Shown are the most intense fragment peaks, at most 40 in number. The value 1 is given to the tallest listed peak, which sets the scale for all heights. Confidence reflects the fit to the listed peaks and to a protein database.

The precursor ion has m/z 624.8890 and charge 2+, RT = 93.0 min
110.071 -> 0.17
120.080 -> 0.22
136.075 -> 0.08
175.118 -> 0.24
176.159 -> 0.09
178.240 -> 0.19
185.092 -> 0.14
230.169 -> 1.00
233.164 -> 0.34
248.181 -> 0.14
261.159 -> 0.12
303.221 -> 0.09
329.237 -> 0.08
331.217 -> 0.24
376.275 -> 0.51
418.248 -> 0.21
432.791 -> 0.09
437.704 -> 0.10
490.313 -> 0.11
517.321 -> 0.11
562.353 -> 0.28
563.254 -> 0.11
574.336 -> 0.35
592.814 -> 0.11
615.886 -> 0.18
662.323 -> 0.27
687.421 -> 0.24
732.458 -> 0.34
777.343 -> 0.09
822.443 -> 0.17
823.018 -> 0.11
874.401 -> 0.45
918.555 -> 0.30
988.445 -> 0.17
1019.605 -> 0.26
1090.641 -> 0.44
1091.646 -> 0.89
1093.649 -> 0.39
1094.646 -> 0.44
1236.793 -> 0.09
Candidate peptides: {"(tmt)-TSVGLWK(tmt)": "99%"}
Molecular formula: C53[13C]8H99N11[15N]2O14; Calculated monoisotopic mass: 1247.7644 Da; Residues whose order the peaks leave open: none
Marked peaks:
110.071 -> 0.17 [?]
120.080 -> 0.22 [?]
136.075 -> 0.08 [?]
175.118 -> 0.24 [?]
176.159 -> 0.09 [?]
178.240 -> 0.19 [?]
185.092 -> 0.14 [?]
230.169 -> 1.00 [tag ion]
233.164 -> 0.34 [?]
248.181 -> 0.14 [?]
261.159 -> 0.12 [?]
303.221 -> 0.09 [a_1]
329.237 -> 0.08 [?]
331.217 -> 0.24 [b_1]
376.275 -> 0.51 [y_1]
418.248 -> 0.21 [b_2]
432.791 -> 0.09 [?]
437.704 -> 0.10 [?]
490.313 -> 0.11 [?]
517.321 -> 0.11 [b_3]
562.353 -> 0.28 [y_2]
563.254 -> 0.11 [?]
574.336 -> 0.35 [b_4]
592.814 -> 0.11 [?]
615.886 -> 0.18 [prec-H2O++]
662.323 -> 0.27 [?]
687.421 -> 0.24 [b_5]
732.458 -> 0.34 [y_4]
777.343 -> 0.09 [?]
822.443 -> 0.17 [?]
823.018 -> 0.11 [?]
874.401 -> 0.45 [?]
918.555 -> 0.30 [y_6]
988.445 -> 0.17 [?]
1019.605 -> 0.26 [?]
1090.641 -> 0.44 [?]
1091.646 -> 0.89 [?]
1093.649 -> 0.39 [?]
1094.646 -> 0.44 [?]
1236.793 -> 0.09 [?]

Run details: Organism of origin: Felis catus. The peptides come from proteins digested with trypsin. The mass spectrometer was Orbitrap Fusion Lumos.